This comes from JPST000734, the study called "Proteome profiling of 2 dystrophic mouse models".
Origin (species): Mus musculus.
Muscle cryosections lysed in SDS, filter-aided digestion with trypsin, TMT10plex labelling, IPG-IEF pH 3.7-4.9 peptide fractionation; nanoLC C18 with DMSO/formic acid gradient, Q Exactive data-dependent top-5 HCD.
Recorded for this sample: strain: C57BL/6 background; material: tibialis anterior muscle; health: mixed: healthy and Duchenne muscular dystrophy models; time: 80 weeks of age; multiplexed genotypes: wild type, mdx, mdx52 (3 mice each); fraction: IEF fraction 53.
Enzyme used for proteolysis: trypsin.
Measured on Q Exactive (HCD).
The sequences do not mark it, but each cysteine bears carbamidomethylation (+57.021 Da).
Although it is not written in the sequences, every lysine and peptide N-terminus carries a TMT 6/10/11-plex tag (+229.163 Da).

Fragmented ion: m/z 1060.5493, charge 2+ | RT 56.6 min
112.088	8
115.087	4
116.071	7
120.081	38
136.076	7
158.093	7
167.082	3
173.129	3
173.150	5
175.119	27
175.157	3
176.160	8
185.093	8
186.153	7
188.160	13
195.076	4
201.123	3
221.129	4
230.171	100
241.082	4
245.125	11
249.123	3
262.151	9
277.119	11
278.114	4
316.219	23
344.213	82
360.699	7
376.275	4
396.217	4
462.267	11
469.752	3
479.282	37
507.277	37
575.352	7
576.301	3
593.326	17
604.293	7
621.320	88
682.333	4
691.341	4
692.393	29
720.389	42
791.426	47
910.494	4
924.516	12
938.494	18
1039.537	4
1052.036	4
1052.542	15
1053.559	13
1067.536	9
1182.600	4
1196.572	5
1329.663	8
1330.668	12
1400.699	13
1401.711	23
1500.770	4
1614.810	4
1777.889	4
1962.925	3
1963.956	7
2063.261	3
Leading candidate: NYNVAFEETTFLSLSR
Estimated probability: 99%
Not ruled out: -
Modified residues: only the fixed ones; Molecular formula: C93[13C]4H147N22[15N]O30; Calculated monoisotopic mass: 2119.0789 Da; Error: +2.4 ppm; Explained intensity: 83%; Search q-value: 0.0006; Residues the ladder does not order: T9-F11, S13-L14
Fragment annotation: 112.088 [imm R-NH3]; 120.081 [imm F]; 136.076 [imm Y]; 158.093 [y1-NH3]; 173.129 [int. LS-CO]; 175.119 [y1]; 201.123 [int. LS]; 221.129 [int. TF-CO]; 230.171 [cleaved tag]; 245.125 [y2-NH3]; 249.123 [int. TF]; 262.151 [y2]; 277.119 [int. FE]; 278.114 [int. YN]; 316.219 [a1]; 344.213 [b1]; 462.267 [y4]; 479.282 [a2]; 507.277 [b2]; 575.352 [y5]; 593.326 [a3]; 604.293 [b3-NH3]; 621.320 [b3]; 692.393 [a4]; 720.389 [b4]; 791.426 [b5]; 910.494 [a6]; 924.516 [y8]; 938.494 [b6]; 1039.537 [a7]; 1052.036 [precursor-NH3++]; 1053.559 [y9]; 1067.536 [b7]; 1182.600 [y10]; 1196.572 [b8]; 1329.663 [y11]; 1330.668 [y11 iso1]; 1400.699 [y12]